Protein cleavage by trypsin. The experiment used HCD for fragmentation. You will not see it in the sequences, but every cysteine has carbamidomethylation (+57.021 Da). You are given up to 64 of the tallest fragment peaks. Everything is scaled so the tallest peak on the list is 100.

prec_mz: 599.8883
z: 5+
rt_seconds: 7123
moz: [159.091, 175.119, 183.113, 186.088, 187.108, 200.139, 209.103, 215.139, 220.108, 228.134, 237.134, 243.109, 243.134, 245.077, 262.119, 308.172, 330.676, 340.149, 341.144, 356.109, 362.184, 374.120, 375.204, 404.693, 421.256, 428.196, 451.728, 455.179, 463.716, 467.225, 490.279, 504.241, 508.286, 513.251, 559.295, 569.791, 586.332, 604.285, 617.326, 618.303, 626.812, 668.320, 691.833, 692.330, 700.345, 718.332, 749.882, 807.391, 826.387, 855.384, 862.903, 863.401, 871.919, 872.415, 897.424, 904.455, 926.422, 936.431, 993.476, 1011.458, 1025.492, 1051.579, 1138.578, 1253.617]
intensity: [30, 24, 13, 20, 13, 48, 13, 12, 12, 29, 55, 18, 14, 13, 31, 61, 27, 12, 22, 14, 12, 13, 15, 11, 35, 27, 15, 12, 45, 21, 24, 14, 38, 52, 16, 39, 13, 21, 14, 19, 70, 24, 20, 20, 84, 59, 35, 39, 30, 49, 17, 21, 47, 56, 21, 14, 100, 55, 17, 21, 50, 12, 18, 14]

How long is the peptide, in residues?
Residues: 26.

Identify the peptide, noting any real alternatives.
VHAISCTGANLEEDVFNLVAHNHYER (almost certain)

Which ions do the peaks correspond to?
175.119 is y1, 186.088 is internal AN, 200.139 is internal NL-CO, 209.103 is internal HA, 215.139 is internal LE-CO, 228.134 is internal NL, 237.134 is b2, 243.109 is internal GAN, 243.134 is internal LE, 245.077 is internal ED, 262.119 is internal FN, 308.172 is b3, 356.109 is internal EED-H2O, 374.120 is internal EED, 375.204 is internal FNL, 404.693 is b8-H2O²⁺, 421.256 is b4, 428.196 is y6²⁺, 463.716 is y7²⁺, 467.225 is y3, 490.279 is b5-H2O, 504.241 is y8-H2O²⁺, 508.286 is b5, 513.251 is y8²⁺, 569.791 is y9²⁺, 604.285 is y4, 626.812 is y10²⁺, 668.320 is b6, 700.345 is y11²⁺, 718.332 is y5, 749.882 is y12²⁺, 807.391 is y13²⁺, 826.387 is b8, 855.384 is y6, 862.903 is y14-H2O²⁺, 863.401 is b16-H2O²⁺, 871.919 is y14²⁺, 872.415 is y14²⁺ iso1, 897.424 is b9, 926.422 is y7, 936.431 is y15²⁺, 1011.458 is b10, 1025.492 is y8, 1138.578 is y9

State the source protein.
Deoxyhypusine synthase (B9G79_07475, A0A1Z3N7H5, Bdellovibrio bacteriovorus), residues 63 to 88.

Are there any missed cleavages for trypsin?
Missed sites: 0.